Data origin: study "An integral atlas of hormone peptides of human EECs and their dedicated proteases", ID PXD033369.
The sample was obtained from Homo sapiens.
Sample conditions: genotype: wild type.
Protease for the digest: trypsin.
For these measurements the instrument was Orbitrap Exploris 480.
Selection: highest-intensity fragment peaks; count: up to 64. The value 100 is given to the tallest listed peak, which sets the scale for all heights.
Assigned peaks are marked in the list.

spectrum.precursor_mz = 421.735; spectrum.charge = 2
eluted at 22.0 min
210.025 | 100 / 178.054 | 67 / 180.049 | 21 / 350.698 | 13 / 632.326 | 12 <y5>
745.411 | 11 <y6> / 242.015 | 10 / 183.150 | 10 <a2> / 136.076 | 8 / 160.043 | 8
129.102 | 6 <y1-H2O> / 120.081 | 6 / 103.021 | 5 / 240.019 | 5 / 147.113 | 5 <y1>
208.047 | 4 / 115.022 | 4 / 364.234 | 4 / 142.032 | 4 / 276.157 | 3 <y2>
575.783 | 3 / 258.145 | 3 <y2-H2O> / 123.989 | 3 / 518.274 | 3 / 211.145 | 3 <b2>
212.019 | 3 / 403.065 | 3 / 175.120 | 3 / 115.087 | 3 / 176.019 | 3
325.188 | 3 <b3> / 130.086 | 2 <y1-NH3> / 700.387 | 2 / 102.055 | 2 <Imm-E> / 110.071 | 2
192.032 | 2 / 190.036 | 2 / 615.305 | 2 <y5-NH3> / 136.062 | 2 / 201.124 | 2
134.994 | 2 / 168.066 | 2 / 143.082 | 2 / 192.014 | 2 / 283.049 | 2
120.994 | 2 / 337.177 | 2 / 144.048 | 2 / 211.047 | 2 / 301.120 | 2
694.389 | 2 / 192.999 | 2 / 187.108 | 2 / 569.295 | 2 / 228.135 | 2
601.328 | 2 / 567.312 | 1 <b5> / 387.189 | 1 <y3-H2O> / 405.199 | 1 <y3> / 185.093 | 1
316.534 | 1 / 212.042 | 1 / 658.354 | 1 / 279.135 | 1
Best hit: PLNLEEK, good, 90%
Mods: none; Formula: C37H63N9O13; Calculated monoisotopic mass: 841.4545 Da; Matched intensity: 17%; Bonds covered: 6 of 6; Measured neutral mass: 841.455 Da; Residues whose order the peaks leave open: none